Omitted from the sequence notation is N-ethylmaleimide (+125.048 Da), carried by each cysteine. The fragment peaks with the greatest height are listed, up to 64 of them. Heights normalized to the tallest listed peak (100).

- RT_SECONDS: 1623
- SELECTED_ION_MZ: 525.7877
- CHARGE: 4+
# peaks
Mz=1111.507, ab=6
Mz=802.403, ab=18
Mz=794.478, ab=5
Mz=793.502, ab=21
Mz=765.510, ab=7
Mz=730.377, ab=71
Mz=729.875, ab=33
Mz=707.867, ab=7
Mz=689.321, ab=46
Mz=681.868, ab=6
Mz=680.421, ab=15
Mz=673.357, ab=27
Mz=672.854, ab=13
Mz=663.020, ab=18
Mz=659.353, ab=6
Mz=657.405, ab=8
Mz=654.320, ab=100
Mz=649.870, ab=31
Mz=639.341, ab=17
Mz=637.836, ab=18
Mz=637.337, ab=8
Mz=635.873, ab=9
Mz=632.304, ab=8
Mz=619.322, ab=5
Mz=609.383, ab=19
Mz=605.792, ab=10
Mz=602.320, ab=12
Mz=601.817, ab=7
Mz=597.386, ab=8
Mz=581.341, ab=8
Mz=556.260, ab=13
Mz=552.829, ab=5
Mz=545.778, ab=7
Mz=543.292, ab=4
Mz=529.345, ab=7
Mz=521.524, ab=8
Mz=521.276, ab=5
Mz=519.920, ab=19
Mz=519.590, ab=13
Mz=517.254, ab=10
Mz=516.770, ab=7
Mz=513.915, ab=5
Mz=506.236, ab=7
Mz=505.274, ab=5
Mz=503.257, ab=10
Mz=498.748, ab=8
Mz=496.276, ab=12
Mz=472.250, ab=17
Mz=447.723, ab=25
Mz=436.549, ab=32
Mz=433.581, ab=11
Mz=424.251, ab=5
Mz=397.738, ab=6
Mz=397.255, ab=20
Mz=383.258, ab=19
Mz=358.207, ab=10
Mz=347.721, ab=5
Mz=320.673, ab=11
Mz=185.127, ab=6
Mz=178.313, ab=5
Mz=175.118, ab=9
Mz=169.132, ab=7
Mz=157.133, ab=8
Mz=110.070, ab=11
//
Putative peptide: LAQRKPVPVDGHLGEAQER (almost certain)
Theoretical neutral mass: 2099.1236 Da; Precursor error: -0.9 ppm; Share of listed intensity explained: 49%; Bonds covered: 14 of 18; Residues the ladder does not order: Q3-K5, A16-E18
What each peak is:
m/z 110.070: immonium H
m/z 157.133: a2
m/z 175.118: y1
m/z 185.127: b2
m/z 347.721: b6++
m/z 397.255: b7++
m/z 433.581: b12+++
m/z 436.549: y12+++
m/z 498.748: y9++
m/z 503.257: y4
m/z 506.236: int. PVDGH
m/z 552.829: b10++
m/z 556.260: y10++
m/z 581.341: b11++
m/z 597.386: b5
m/z 605.792: y11++
m/z 619.322: int. PVDGHL
m/z 632.304: y5
m/z 639.341: y17+++
m/z 649.870: b12++
m/z 654.320: y12++
m/z 663.020: y18+++
m/z 689.321: y6
m/z 765.510: a7
m/z 793.502: b7
m/z 802.403: y7
m/z 1111.507: y10

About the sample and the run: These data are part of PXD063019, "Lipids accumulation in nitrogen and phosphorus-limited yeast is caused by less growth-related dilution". Species listed for the study: Yarrowia lipolytica and Rhodotorula toruloides. Recorded for this sample: strain: IFO0880; material: cells; method: label-free data-dependent acquisition, Orbitrap Fusion Lumos. Protease for the digest: trypsin. Precursor fragmentation: HCD.